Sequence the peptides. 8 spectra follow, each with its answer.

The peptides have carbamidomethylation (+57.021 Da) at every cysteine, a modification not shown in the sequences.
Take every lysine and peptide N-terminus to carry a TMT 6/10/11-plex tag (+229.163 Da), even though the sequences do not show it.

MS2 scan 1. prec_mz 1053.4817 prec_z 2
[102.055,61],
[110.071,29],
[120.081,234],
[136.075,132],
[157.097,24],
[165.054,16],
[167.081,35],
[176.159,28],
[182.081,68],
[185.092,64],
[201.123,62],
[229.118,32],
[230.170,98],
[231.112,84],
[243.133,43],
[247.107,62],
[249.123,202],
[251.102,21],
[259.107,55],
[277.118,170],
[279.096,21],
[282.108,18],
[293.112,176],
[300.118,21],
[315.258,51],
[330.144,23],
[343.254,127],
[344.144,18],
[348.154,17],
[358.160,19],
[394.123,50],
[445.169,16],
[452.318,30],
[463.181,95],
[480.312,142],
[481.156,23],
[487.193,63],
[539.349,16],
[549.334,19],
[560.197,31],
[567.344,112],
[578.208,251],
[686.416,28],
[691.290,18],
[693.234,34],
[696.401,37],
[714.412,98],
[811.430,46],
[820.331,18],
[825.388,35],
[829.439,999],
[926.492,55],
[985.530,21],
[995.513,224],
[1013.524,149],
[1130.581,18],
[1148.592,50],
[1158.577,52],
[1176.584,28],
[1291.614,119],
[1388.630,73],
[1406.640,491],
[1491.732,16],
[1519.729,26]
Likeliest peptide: IHSFDPSYDDIEFEY
How sure: 99%
Could also be: n/a
Measured neutral mass: 2104.949 Da
Annotation:
102.055 → imm. E
110.071 → imm. H
120.081 → imm. F
136.075 → imm. Y
157.097 → internal PS-CO
167.081 → internal PS-H2O
182.081 → y1
185.092 → internal PS
201.123 → internal DI-CO
229.118 → internal DI
230.170 → tag ion
243.133 → internal IE
249.123 → internal EF-CO
251.102 → internal SY
259.107 → internal EF-H2O
277.118 → internal EF
279.096 → internal YD
282.108 → internal DPS-H2O
293.112 → y2-H2O
300.118 → internal DPS
315.258 → a1
330.144 → internal PSY-H2O
343.254 → b1
344.144 → internal DDI
348.154 → internal PSY
358.160 → internal DIE
394.123 → internal YDD
452.318 → a2
463.181 → internal DPSY
480.312 → b2
481.156 → internal SYDD
487.193 → internal HSFD
539.349 → a3
549.334 → b3-H2O
567.344 → b3
578.208 → internal PSYDD
686.416 → a4
691.290 → internal PSYDDI
696.401 → b4-H2O
714.412 → b4
811.430 → b5-H2O
829.439 → b5
926.492 → b6
985.530 → a7
995.513 → b7-H2O
1013.524 → b7
1148.592 → a8
1158.577 → b8-H2O
1176.584 → b8
1291.614 → b9
1388.630 → b10-H2O
1406.640 → b10
1491.732 → a11
1519.729 → b11

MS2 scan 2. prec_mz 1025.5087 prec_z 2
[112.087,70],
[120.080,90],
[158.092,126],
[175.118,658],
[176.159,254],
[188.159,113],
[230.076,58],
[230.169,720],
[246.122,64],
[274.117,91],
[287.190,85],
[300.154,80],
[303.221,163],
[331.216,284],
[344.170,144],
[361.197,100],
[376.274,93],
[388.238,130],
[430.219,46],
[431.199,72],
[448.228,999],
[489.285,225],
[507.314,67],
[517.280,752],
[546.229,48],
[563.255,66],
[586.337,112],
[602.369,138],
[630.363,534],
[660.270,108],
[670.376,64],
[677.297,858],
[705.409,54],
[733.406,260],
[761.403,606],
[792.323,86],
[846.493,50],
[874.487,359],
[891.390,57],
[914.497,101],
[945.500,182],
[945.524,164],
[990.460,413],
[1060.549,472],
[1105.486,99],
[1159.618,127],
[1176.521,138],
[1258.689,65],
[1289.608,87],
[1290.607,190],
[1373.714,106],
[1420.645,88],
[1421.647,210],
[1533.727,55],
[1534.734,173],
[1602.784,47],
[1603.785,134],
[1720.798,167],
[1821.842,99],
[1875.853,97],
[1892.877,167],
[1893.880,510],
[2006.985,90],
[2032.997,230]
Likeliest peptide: TGELMLADVVDNDSWR
How sure: 99%
Could also be: n/a
Measured neutral mass: 2049.003 Da
Annotation:
112.087 → imm. R-NH3
158.092 → y1-NH3
175.118 → y1
230.076 → internal DN
230.169 → tag ion
246.122 → internal SW-CO
274.117 → internal SW
300.154 → internal GEL
303.221 → a1
331.216 → b1
344.170 → y2-NH3
361.197 → y2
388.238 → b2
430.219 → y3-H2O
431.199 → y3-NH3
448.228 → y3
489.285 → a3
517.280 → b3
546.229 → y4-NH3
563.255 → y4
602.369 → a4
630.363 → b4
660.270 → y5-NH3
677.297 → y5
733.406 → a5
761.403 → b5
792.323 → y6
846.493 → a6
874.487 → b6
891.390 → y7
945.524 → b7
990.460 → y8
1060.549 → b8
1105.486 → y9
1159.618 → b9
1176.521 → y10
1258.689 → b10
1289.608 → y11
1373.714 → b11
1420.645 → y12
1533.727 → y13
1602.784 → b13

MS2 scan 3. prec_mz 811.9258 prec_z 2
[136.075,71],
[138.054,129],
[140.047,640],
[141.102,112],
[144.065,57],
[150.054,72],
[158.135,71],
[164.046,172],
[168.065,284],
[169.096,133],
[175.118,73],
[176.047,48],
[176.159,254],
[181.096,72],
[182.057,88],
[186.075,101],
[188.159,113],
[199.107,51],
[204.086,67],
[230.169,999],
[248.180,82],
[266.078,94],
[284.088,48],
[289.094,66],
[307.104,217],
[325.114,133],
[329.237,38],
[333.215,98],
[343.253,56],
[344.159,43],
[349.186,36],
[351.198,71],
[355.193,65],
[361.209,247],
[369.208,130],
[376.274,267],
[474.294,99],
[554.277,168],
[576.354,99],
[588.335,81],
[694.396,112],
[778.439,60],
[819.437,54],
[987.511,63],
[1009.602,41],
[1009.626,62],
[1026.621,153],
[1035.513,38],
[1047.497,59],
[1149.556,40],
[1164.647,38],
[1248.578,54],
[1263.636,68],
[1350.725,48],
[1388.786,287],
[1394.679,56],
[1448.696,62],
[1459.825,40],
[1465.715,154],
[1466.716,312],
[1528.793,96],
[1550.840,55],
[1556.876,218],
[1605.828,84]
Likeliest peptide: MLNSENEAEK
How sure: 90%
Could also be: n/a
Measured neutral mass: 1621.837 Da
Annotation:
230.169 → tag ion
333.215 → a1
361.209 → b1
376.274 → y1
474.294 → b2
576.354 → y3
588.335 → b3
819.437 → y5
1035.513 → y7
1047.497 → b7
1149.556 → y8

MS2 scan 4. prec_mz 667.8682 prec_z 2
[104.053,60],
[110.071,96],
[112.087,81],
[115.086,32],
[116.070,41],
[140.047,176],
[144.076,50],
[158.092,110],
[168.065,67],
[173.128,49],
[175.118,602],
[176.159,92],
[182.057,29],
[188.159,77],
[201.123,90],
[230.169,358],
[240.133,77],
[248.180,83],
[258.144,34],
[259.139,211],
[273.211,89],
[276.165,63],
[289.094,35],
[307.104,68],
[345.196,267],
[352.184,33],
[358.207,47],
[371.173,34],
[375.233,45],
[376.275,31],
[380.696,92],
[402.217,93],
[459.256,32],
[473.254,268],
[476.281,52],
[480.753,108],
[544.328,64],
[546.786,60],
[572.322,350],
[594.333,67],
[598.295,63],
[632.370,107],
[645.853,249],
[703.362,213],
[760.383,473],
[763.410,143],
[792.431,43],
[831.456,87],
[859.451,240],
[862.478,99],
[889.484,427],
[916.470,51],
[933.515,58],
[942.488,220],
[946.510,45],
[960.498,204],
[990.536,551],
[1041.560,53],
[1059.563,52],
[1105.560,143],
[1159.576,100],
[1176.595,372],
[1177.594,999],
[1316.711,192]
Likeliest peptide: DGAVMGVTVTR
How sure: 99%
Could also be: n/a
Measured neutral mass: 1333.722 Da
Annotation:
104.053 → imm. M
112.087 → imm. R-NH3
158.092 → y1-NH3
173.128 → internal VT-CO
175.118 → y1
201.123 → internal VT
230.169 → tag ion
240.133 → internal GVT-H2O
258.144 → internal GVT
259.139 → y2-NH3
276.165 → y2
345.196 → b1
358.207 → y3-NH3
375.233 → y3
402.217 → b2
459.256 → y4-NH3
473.254 → b3
476.281 → y4
544.328 → a4
572.322 → b4
632.370 → y6
703.362 → b5
760.383 → b6
763.410 → y7
831.456 → a7
859.451 → b7
862.478 → y8
933.515 → y9
942.488 → b8-H2O
960.498 → b8
990.536 → y10
1041.560 → b9-H2O
1059.563 → b9

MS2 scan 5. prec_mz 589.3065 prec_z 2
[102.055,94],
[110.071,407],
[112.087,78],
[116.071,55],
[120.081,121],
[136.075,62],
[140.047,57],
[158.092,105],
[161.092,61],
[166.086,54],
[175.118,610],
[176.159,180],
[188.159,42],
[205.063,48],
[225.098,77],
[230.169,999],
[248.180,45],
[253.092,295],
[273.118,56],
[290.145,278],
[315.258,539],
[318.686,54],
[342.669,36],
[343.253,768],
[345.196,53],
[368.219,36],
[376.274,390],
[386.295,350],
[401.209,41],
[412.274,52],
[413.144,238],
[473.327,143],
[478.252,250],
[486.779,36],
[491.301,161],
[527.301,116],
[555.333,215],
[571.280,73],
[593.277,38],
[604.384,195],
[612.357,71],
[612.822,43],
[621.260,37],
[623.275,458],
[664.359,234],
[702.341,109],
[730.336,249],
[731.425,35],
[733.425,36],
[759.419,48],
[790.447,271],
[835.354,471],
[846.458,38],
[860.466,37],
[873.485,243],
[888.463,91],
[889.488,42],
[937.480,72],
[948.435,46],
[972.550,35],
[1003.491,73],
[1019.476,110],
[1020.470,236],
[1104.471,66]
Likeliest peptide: IPDGFEDR
How sure: 99%
Could also be: n/a
Measured neutral mass: 1176.598 Da
Annotation:
102.055 → imm. E
112.087 → imm. R-NH3
120.081 → imm. F
158.092 → y1-NH3
175.118 → y1
230.169 → tag ion
273.118 → y2-NH3
290.145 → y2
315.258 → a1
343.253 → b1
555.333 → b3
612.357 → b4
623.275 → y5
731.425 → a5
759.419 → b5
835.354 → y7
860.466 → a6
888.463 → b6
1003.491 → b7

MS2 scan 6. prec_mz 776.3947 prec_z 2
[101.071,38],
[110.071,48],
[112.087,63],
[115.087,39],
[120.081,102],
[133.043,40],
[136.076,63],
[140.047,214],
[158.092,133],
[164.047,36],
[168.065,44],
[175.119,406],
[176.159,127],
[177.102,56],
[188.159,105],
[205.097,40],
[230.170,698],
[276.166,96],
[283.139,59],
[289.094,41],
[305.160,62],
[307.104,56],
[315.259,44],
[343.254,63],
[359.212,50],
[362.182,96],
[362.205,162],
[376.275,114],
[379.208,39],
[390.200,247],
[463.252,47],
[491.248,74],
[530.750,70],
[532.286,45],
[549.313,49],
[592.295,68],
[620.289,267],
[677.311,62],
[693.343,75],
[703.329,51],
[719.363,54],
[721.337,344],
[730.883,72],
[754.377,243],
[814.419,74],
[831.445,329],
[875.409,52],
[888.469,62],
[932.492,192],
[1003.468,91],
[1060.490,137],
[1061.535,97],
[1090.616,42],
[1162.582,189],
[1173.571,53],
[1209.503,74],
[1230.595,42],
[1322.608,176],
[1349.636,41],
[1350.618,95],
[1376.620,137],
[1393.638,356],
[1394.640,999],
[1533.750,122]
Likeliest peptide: CTETPGQGLGFR
How sure: 99%
Could also be: n/a
Measured neutral mass: 1550.775 Da
Annotation:
101.071 → imm. Q
112.087 → imm. R-NH3
120.081 → imm. F
133.043 → imm. C(cam)
158.092 → y1-NH3
175.119 → y1
177.102 → internal GF-CO
205.097 → internal GF
230.170 → tag ion
283.139 → internal PGQ
305.160 → y2-NH3
362.182 → y3-NH3
362.205 → a1
379.208 → y3
390.200 → b1
463.252 → a2
491.248 → b2
532.286 → y5-NH3
549.313 → y5
592.295 → a3
620.289 → b3
693.343 → a4
703.329 → b4-H2O
721.337 → b4
814.419 → y8-NH3
831.445 → y8
875.409 → b6
932.492 → y9
1003.468 → b7
1060.490 → b8
1061.535 → y10
1162.582 → y11
1173.571 → b9
1230.595 → b10

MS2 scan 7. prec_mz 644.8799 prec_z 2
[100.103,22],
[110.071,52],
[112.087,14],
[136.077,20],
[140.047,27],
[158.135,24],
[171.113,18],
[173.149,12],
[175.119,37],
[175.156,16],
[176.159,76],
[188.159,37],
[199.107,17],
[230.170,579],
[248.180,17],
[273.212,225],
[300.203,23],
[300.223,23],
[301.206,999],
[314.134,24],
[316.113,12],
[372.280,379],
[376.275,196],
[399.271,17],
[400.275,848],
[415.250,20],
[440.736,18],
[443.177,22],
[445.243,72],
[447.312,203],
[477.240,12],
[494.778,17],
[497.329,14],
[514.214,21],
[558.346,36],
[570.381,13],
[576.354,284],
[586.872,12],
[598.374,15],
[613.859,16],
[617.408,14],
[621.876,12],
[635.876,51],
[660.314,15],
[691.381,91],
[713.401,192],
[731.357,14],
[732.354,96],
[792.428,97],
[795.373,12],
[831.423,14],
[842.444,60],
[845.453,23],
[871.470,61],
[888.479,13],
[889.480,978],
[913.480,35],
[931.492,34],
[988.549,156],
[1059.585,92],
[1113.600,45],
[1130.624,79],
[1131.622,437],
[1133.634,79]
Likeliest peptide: AVPTDEAK
How sure: 99%
Could also be: n/a
Measured neutral mass: 1287.745 Da
Annotation:
171.113 → internal PT-CO
199.107 → internal PT
230.170 → tag ion
273.212 → a1
301.206 → b1
314.134 → internal PTD
316.113 → internal DEA
372.280 → a2
376.275 → y1
400.275 → b2
443.177 → internal PTDE
445.243 → y6(2+)
447.312 → y2
494.778 → y7(2+)
497.329 → b3
514.214 → internal PTDEA
558.346 → y3-H2O
570.381 → a4
576.354 → y3
598.374 → b4
635.876 → precursor-H2O(2+)
691.381 → y4
713.401 → b5
792.428 → y5
842.444 → b6
871.470 → y6-H2O
889.480 → y6
913.480 → b7
988.549 → y7

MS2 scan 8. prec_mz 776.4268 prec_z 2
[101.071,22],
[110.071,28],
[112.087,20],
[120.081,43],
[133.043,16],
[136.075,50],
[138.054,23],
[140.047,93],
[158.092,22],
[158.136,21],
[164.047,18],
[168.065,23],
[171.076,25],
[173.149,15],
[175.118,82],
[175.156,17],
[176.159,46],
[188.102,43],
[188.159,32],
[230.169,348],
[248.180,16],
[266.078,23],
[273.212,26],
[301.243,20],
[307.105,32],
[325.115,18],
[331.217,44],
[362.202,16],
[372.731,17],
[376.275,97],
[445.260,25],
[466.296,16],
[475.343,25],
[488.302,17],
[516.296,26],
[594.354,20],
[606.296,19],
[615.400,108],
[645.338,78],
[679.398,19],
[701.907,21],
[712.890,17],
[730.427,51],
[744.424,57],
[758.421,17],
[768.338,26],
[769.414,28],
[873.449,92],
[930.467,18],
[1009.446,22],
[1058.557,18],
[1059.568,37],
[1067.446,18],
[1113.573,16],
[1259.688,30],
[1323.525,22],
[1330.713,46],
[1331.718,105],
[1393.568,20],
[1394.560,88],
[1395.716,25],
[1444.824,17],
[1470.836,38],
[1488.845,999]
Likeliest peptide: TNAEIDGM[+15.9949]VK
How sure: 90%
Could also be: n/a
Measured neutral mass: 1550.839 Da
Annotation:
230.169 → tag ion
331.217 → b1
376.275 → y1
445.260 → b2
475.343 → y2
488.302 → a3
516.296 → b3
615.400 → y4-CH4SO
645.338 → b4
679.398 → y4
730.427 → a5
744.424 → precursor-CH4SO(2+)
758.421 → b5
873.449 → b6
930.467 → b7

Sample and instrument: Sample origin: Nematostella vectensis. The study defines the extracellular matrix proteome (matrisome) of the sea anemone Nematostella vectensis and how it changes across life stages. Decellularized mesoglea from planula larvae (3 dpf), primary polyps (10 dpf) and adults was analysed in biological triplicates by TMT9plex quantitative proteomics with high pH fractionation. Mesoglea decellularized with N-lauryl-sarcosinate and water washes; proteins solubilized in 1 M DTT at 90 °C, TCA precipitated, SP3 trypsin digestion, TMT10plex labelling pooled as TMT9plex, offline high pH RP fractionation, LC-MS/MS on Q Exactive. The protein sample was treated with trypsin for digestion. Which instrument? Q Exactive.